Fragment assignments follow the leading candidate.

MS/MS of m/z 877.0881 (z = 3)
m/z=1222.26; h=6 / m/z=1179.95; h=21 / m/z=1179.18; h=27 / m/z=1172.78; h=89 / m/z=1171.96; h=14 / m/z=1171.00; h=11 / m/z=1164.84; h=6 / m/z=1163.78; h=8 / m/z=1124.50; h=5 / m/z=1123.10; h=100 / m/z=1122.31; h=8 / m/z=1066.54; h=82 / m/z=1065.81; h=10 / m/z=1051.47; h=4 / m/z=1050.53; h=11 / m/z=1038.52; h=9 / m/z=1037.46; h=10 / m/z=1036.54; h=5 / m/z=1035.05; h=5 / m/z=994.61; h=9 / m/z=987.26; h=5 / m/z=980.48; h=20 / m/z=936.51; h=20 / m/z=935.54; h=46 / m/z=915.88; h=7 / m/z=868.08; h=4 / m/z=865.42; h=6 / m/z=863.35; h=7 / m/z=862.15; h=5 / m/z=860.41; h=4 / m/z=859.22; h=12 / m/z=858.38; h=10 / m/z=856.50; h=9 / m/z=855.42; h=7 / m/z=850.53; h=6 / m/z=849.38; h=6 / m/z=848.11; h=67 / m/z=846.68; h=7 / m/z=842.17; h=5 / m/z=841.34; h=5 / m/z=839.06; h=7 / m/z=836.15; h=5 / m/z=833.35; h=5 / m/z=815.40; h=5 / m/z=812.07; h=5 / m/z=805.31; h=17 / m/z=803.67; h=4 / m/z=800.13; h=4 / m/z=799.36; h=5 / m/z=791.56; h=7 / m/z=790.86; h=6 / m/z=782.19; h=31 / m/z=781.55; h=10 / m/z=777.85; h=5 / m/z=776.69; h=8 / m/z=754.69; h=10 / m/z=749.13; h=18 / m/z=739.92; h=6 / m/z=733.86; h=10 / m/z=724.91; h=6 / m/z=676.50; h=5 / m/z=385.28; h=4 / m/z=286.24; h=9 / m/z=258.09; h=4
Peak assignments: y8 (935.54), y9 (1050.53), y10 (1163.78), y14^2+ (754.69), y21^3+ (805.31), b8 (994.61), b12^2+ (676.50), b13^2+ (733.86), b15^2+ (848.11), b18^2+ (1035.05), b7-18 (863.35), b14-18^2+ (781.55), y8 isotope (936.51), y9 isotope (1051.47), y10 isotope (1164.84)
First choice: TDLNH[Carbamidomethyl]ENLKGGDDLDPNYVLSSR
Certainty: very low, 10%
Next best: [Carbamidomethyl]-TDLNHENLKGGDDLDPNYVLSSR (very low, 10%); TDLNHE[Carbamidomethyl]NLKGGDDLDPNYVLSSR (very low, 5%); TD[Carbamidomethyl]LNHENLKGGDDLDPNYVLSSR (very low, 5%)
Neutral mass: 2628.242 Da

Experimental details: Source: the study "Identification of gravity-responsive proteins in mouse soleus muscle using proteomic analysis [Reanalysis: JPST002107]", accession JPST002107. The specimen is from Mus musculus. Conditions of this sample: strain: C57BL/6J; material: soleus muscle; treatment: hypergravity. Digestion was done with trypsin. Note that the instrument was LTQ Orbitrap Elite. Fragment tolerance: 0.5 m/z.